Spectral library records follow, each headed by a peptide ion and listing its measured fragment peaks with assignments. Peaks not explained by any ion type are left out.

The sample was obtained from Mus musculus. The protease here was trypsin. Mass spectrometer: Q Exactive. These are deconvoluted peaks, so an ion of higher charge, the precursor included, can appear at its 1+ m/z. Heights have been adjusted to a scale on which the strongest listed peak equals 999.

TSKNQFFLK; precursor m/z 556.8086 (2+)
(120.081 484) = immonium F
(129.102 999) = y1-18
(130.087 287) = y1-17
(147.113 479) = y1
(161.092 154) = a2
(171.076 114) = b2-18
(189.087 117) = b2
(207.113 103) = b4-18^2
(260.197 226) = y2
(390.176 76) = int. NQF
(407.267 76) = y3
(554.338 71) = y4
(796.437 273) = y6
(924.532 252) = y7
(1011.557 206) = y8
Confidence: 0.99